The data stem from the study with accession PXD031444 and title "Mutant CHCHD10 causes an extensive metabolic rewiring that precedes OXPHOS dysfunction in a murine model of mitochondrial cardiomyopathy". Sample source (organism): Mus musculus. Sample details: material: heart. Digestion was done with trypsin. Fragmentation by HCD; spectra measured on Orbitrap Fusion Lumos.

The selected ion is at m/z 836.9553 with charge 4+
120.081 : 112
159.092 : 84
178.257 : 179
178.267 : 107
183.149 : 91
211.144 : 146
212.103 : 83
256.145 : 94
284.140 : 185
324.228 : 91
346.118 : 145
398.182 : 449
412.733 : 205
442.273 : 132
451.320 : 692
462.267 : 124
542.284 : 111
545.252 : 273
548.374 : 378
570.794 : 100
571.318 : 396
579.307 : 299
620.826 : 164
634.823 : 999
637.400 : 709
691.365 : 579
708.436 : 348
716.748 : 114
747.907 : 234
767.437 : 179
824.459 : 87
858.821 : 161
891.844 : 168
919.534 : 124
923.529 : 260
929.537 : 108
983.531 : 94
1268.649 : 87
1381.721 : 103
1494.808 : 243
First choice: (+304.21)-HEPVGVC(+57.02)GQIIPWNFPLLM(+15.99)QAWK(+304.21)
Posterior probability: 0.99
Mods: a TMTpro tag on the N-terminus, carbamidomethylation on C7, oxidation on M19 and a TMTpro tag on K23
Error: +1.8 ppm
Matched intensity: 81%
Protein: Aldehyde dehydrogenase, mitochondrial (Aldh2, P47738)
Protein positions: 175-197
Taxon: Mus musculus
Marked peaks: Imm-F at 120.08 | Imm-W at 159.09 | internal-IP-CO at 183.15 | internal-IP at 211.14 | internal-PW-CO at 256.15 | internal-PW at 284.14 | internal-IIP at 324.23 | internal-C(+57.02)GQ at 346.12 | internal-PWN at 398.18 | b5 2+ at 412.73 | b1 at 442.27 | y1 at 451.32 | b6 2+ at 462.27 | b7 2+ at 542.28 | internal-PWNF at 545.25 | b8 2+ at 570.79 | b2 at 571.32 | b9 2+ at 634.82 | y2 at 637.40 | b10 2+ at 691.37 | y3 at 708.44 | b11 2+ at 747.91 | b4 at 767.44 | b5 at 824.46 | y5-CH4SO at 919.53 | b6 at 923.53 | y5 at 983.53 | b9 at 1268.65 | b10 at 1381.72 | b11 at 1494.81